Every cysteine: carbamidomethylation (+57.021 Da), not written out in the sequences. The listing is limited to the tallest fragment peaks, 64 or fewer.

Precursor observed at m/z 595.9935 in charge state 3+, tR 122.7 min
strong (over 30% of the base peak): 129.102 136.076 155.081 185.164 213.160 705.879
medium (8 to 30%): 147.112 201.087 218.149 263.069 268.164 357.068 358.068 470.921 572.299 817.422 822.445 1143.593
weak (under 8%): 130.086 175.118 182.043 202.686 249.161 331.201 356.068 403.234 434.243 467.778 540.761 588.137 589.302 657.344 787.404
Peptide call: VLYPGLPSHPQHEIAK (0.90)
PTMs: none
Precursor mass error: +0.7 ppm
Share of listed intensity explained: 80%
Bond coverage: 7 of 15
Protein match: cystathionine gamma-lyase (TRIADDRAFT_36312, B3S3W7)
Residues: 278-293
Peak assignments: 136.076 [Y immonium]; 185.164 [a2]; 213.160 [b2]; 705.879 [y13++]; 155.081 [internal-PG]; 129.102 [y1-H2O]; 470.921 [y13+++]; 572.299 [y10++]; 218.149 [y2]; 822.445 [y7]; 268.164 [internal-PGL]; 1143.593 [y10]; 147.112 [y1]; 657.344 [y12++]; 130.086 [y1-NH3]; 787.404 [y14++]

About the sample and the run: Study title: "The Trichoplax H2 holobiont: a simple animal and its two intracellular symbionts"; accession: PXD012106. Origin (species): Trichoplax sp. H2. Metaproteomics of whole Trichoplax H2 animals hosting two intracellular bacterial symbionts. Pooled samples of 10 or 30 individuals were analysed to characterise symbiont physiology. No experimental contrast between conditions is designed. Sample details: material: whole animals. Digestion protease: trypsin. MS instrument: Q Exactive | fragmentation: HCD.